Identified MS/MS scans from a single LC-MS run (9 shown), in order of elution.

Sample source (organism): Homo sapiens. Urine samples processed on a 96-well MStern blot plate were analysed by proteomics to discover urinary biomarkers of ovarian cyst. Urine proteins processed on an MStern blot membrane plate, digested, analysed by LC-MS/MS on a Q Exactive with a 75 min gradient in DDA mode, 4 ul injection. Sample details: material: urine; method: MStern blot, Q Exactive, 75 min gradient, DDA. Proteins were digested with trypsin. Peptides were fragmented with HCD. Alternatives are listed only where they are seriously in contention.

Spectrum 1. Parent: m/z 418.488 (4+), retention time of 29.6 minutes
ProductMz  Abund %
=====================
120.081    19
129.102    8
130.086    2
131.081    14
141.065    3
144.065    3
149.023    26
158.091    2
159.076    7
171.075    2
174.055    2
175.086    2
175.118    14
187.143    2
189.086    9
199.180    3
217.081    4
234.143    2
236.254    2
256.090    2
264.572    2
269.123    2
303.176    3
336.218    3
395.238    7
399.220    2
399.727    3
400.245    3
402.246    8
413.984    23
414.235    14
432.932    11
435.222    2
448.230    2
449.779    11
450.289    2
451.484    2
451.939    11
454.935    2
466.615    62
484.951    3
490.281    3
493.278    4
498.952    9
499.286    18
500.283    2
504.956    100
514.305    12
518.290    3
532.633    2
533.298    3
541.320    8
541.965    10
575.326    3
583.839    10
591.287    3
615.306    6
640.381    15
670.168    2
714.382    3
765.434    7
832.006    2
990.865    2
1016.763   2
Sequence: GTDTLREVQLRVQR - 99%
PTMs: none
Monoisotopic mass: 1669.9224 Da
Species: Homo sapiens
Peak assignments: 175.118 = y1 +R; 303.176 = y2 +Q; 402.246 = y3 +V; 336.218 = y5++ +LR; 400.245 = y6++ +Q; 449.779 = y7++ +V; 514.305 = y8++ +E; 395.238 = y9+++ +R; 432.932 = y10+++ +L; 466.615 = y11+++ +T; 504.956 = y12+++ +D; 159.076 = b2 +GT; 158.091 = y1-NH3; 541.320 = y4-NH3; 583.839 = y9-NH3++; 640.381 = y10-NH3++; 141.065 = b2-H2O; 256.090 = b3-H2O; 131.081 = a2; 413.984 = precursor-H2O++++; 414.235 = precursor-NH3++++; 189.086 = internal-TD-CO; 217.081 = internal-TD; 500.283 = internal-TLRE

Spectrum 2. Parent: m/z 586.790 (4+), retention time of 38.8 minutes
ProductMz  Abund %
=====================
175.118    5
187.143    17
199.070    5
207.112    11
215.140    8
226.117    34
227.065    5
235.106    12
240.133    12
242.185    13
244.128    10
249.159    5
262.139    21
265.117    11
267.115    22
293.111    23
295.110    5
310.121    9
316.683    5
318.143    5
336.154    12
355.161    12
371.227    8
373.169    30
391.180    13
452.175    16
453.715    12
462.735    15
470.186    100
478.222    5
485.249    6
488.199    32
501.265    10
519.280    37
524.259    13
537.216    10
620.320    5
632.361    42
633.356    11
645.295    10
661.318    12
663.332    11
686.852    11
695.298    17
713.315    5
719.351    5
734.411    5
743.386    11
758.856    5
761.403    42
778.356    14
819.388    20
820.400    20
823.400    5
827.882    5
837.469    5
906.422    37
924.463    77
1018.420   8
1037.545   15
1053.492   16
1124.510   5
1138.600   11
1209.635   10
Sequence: EDKDPQKMYATIYELKEDK - 99%
PTMs: none
Monoisotopic mass: 2343.1304 Da
Species: Homo sapiens
Peak assignments: 262.139 = y2 +DK; 391.180 = y3 +E; 519.280 = y4 +K; 632.361 = y5 +L; 316.683 = y5++; 761.403 = y6 +E; 924.463 = y7 +Y; 462.735 = y7++; 1037.545 = y8 +I; 1138.600 = y9 +T; 1209.635 = y10 +A; 686.852 = y11++ +Y; 373.169 = b3 +EDK; 488.199 = b4 +D; 713.315 = b6 +PQ; 244.128 = y2-H2O; 501.265 = y4-H2O; 743.386 = y6-H2O; 227.065 = b2-H2O; 355.161 = b3-H2O; 470.186 = b4-H2O; 695.298 = b6-H2O; 823.400 = b7-H2O; 645.295 = b11-H2O++; 187.143 = internal-TI-CO; 207.112 = internal-YA-CO; 215.140 = internal-TI; 226.117 = internal-PQ; 235.106 = internal-YA; 242.185 = internal-LK; 265.117 = internal-YE-CO; 267.115 = internal-MY-CO; 293.111 = internal-YE; 295.110 = internal-MY; 318.143 = internal-YAT-H2O; 336.154 = internal-YAT; 371.227 = internal-ELK; 719.351 = internal-PQKMYA

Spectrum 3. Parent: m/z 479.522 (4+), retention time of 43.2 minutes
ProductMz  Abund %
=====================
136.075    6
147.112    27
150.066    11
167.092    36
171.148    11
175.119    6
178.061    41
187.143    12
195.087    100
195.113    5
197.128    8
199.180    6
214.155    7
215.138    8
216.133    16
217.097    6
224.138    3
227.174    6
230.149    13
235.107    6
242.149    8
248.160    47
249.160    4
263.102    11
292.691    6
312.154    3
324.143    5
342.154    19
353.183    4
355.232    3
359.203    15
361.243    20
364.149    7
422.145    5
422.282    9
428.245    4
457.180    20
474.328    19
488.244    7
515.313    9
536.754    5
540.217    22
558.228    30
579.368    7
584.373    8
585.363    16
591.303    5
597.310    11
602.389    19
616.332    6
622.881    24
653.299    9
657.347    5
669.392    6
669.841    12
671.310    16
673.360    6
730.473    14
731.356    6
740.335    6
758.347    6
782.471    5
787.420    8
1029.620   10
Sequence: GHFDTLSKGELKQLLTK - 99%
PTMs: none
Monoisotopic mass: 1914.0575 Da
Species: Homo sapiens
Peak assignments: 147.112 = y1 +K; 248.160 = y2 +T; 361.243 = y3 +L; 474.328 = y4 +L; 602.389 = y5 +Q; 730.473 = y6 +K; 422.282 = y7++ +L; 1029.620 = y9 +GE; 515.313 = y9++; 579.368 = y10++ +K; 622.881 = y11++ +S; 195.087 = b2 +GH; 342.154 = b3 +F; 457.180 = b4 +D; 558.228 = b5 +T; 671.310 = b6 +L; 758.347 = b7 +S; 536.754 = b10++ +KGE; 657.347 = b12++ +LK; 230.149 = y2-H2O; 584.373 = y5-H2O; 585.363 = y5-NH3; 292.691 = y5-H2O++; 324.143 = b3-H2O; 540.217 = b5-H2O; 653.299 = b6-H2O; 740.335 = b7-H2O; 167.092 = a2; 187.143 = internal-TL-CO; 197.128 = internal-TL-H2O; 199.180 = internal-LL-CO; 214.155 = internal-QL-CO; 215.138 = internal-TL; 216.133 = internal-SK; 227.174 = internal-LL; 235.107 = internal-FD-CO; 242.149 = internal-QL; 263.102 = internal-FD; 355.232 = internal-QLL; 364.149 = internal-FDT; 428.245 = internal-KGEL

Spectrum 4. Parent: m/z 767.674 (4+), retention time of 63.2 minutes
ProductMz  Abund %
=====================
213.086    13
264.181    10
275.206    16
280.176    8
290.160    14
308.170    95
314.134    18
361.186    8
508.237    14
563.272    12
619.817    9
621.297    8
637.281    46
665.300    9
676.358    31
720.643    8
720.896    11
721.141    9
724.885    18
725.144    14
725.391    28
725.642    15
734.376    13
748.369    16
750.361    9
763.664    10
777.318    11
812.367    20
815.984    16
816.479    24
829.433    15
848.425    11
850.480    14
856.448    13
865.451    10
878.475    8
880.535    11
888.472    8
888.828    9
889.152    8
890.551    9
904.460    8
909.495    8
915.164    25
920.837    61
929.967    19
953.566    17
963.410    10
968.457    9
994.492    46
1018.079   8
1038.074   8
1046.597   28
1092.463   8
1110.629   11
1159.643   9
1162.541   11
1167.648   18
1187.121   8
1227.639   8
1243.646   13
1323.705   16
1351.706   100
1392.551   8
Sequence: LGHPDTLNQGEFKELVRKDLQNFLKK - 90%
PTMs: none
Monoisotopic mass: 3066.6615 Da
Species: Homo sapiens
Peak assignments: 275.206 = y2 +KK; 890.551 = y7; 815.984 = y13++; 953.566 = y15++ +FK; 1018.079 = y16++ +E; 1046.597 = y17++ +G; 1110.629 = y18++ +Q; 1167.648 = y19++ +N; 920.837 = y23+++; 725.144 = y24++++ +H; 308.170 = b3 +LGH; 621.297 = b6 +PDT; 734.376 = b7 +L; 848.425 = b8 +N; 1162.541 = b11 +QGE; 1038.074 = y17-NH3++; 1323.705 = y22-NH3++; 290.160 = b3-H2O; 280.176 = a3; 314.134 = internal-PDT; 725.391 = y24++++ isotope; 725.642 = y24++++ 2nd isotope; 816.479 = y13++ isotope

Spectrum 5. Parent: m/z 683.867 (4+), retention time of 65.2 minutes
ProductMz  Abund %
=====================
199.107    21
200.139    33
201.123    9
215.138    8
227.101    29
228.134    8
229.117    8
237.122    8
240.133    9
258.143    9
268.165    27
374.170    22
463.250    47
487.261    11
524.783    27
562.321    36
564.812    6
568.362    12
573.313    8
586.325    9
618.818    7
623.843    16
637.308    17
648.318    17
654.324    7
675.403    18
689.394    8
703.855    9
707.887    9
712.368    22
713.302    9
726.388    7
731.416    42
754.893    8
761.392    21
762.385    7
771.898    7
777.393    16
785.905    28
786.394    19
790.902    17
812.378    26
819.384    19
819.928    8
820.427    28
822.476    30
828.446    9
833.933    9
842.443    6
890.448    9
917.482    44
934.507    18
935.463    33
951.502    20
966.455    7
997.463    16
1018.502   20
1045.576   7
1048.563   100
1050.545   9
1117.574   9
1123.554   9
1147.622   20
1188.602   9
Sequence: LANRLYGEKTYNFLPEFLVSTQK via the M+1 peak - 90%
PTMs: none
Monoisotopic mass: 2730.4381 Da
Species: Homo sapiens
Peak assignments: 463.250 = y4; 562.321 = y5 +V; 675.403 = y6 +L; 822.476 = y7 +F; 951.502 = y8 +E; 1048.563 = y9 +P; 524.783 = y9++; 568.362 = b5; 731.416 = b6 +Y; 917.482 = b8 +GE; 1045.576 = b9 +K; 712.368 = b12++ +TYN; 785.905 = b13++ +F; 842.443 = b14++ +L; 258.143 = y2-NH3; 564.812 = b10-H2O++; 703.855 = b12-NH3++; 777.393 = b13-NH3++; 833.933 = b14-NH3++; 199.107 = internal-PE-CO; 227.101 = internal-PE; 374.170 = internal-PEF; 586.325 = internal-PEFLV

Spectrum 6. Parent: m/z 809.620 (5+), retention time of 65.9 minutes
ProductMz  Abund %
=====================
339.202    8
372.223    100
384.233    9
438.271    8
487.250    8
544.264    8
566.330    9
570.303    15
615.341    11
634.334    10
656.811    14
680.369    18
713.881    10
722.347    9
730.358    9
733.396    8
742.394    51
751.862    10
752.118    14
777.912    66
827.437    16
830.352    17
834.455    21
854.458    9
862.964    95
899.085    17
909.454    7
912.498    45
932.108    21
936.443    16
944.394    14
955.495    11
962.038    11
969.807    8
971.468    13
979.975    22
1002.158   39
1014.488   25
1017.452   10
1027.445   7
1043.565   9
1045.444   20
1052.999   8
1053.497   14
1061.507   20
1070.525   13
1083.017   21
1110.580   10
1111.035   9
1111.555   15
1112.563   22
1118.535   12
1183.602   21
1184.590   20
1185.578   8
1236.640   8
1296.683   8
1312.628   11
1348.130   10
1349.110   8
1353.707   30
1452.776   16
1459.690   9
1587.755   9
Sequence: VPLQQNFQDNQFQGKWYVVGLAGNAILREDKDPQK - 98%
PTMs: none
Monoisotopic mass: 4043.0653 Da
Species: Homo sapiens
Peak assignments: 372.223 = y3 +PQK; 487.250 = y4 +D; 615.341 = y5 +K; 713.881 = y12++; 742.394 = y13++ +G; 777.912 = y14++ +A; 834.455 = y15++ +L; 862.964 = y16++ +G; 912.498 = y17++ +V; 962.038 = y18++ +V; 1043.565 = y19++ +Y; 438.271 = b4; 566.330 = b5 +Q; 680.369 = b6 +N; 827.437 = b7 +F; 955.495 = b8 +Q; 1070.525 = b9 +D; 1312.628 = b11 +NQ; 1459.690 = b12 +F; 1587.755 = b13 +Q; 979.975 = b16++ +GKW; 1061.507 = b17++ +Y; 1111.035 = b18++ +V; 1110.580 = y9-H2O; 854.458 = y16-NH3++; 1053.497 = b9-NH3; 971.468 = b16-NH3++; 1052.999 = b17-NH3++; 339.202 = internal-PLQ

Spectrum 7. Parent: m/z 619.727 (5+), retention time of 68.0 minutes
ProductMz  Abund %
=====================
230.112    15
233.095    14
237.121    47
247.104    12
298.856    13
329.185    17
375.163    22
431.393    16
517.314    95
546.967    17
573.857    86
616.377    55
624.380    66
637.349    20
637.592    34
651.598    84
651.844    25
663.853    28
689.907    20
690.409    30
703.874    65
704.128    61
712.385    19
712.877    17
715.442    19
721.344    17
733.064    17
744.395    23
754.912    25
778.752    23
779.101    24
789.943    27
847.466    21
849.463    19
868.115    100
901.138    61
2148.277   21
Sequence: YTQVGPDHNRSFIAEMTIYIKQLGRR via the M+1 peak - 90%
PTMs: none
Monoisotopic mass: 3092.5978 Da
Species: Homo sapiens
Peak assignments: 517.314 = y8++; 573.857 = y9++ +I; 624.380 = y10++ +T; 689.907 = y11++ +M; 789.943 = y13++ +AE; 868.115 = y22+++; 901.138 = y23+++ +V; 247.104 = b2-H2O; 375.163 = b3-H2O; 237.121 = a2; 230.112 = internal-TQ; 233.095 = internal-MT; 690.409 = y11++ isotope

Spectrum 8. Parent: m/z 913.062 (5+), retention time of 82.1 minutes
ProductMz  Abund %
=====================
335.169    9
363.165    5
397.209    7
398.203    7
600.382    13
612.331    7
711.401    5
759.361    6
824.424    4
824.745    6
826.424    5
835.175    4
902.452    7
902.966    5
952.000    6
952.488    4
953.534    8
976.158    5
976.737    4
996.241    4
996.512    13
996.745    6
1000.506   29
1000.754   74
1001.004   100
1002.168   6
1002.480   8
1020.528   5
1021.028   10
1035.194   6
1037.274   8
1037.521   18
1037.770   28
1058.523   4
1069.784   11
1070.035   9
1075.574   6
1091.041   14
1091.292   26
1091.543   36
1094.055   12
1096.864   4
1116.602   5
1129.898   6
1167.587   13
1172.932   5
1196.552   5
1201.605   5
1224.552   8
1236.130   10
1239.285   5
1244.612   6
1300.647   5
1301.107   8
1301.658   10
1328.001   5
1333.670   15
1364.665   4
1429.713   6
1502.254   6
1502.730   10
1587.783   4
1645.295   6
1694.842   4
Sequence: SISGAFPGIESKVDAVFQQEHFFHVFSGPRYYAFDLIAQR - 90%
PTMs: none
Monoisotopic mass: 4560.2655 Da
Species: Homo sapiens
Peak assignments: 600.382 = y5; 902.452 = y15++; 952.000 = y16++ +V; 1020.528 = y17++ +H; 1094.055 = y18++ +F; 1167.587 = y19++ +F; 1236.130 = y20++ +H; 824.424 = y20+++; 1300.647 = y21++ +E; 1364.665 = y22++ +Q; 1502.254 = y24++ +FQ; 1058.523 = y26+++ +AV; 1096.864 = y27+++ +D; 1129.898 = y28+++ +V; 1201.605 = y30+++ +SK; 1244.612 = y31+++ +E; 1333.670 = y34+++ +PGI; 398.203 = b5-H2O; 1037.521 = b20-NH3++; 363.165 = internal-SGAF; 397.209 = internal-PGIE; 612.331 = internal-PGIESK; 1021.028 = y17++ isotope

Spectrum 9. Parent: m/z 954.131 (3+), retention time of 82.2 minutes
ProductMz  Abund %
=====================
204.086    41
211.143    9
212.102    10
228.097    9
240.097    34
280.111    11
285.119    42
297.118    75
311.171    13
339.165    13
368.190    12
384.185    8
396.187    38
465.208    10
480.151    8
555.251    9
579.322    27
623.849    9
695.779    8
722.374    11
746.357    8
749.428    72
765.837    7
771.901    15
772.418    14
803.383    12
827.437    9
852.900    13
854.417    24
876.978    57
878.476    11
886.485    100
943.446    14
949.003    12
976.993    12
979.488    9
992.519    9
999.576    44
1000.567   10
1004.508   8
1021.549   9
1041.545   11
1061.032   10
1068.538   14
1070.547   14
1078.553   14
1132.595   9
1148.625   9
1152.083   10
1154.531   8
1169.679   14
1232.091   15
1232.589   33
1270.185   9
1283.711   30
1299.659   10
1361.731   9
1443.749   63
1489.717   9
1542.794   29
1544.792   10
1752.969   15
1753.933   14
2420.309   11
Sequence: [Acetyl]-QAGVC[Carbamidomethyl]FGDSGSPLVC[Carbamidomethyl]NGLIHGIASFVR - 99%
PTMs: acetylation on the N-terminus, carbamidomethylation on C5 and carbamidomethylation on C15
Monoisotopic mass: 2859.3796 Da
Species: Homo sapiens
Peak assignments: 579.322 = y5; 749.428 = y7 +GI; 886.485 = y8 +H; 999.576 = y9 +I; 1169.679 = y11 +GL; 1283.711 = y12 +N; 1443.749 = y13 +C[Carbamidomethyl]; 722.374 = y13++; 1542.794 = y14 +V; 771.901 = y14++; 1752.969 = y16 +PL; 876.978 = y16++; 949.003 = y18++ +GS; 992.519 = y19++ +S; 1078.553 = y21++ +GD; 1152.083 = y22++ +F; 1232.091 = y23++ +C[Carbamidomethyl]; 1041.545 = y20-NH3++; 211.143 = internal-PL; 480.151 = internal-C[Carbamidomethyl]FGD; 1232.589 = y23++ isotope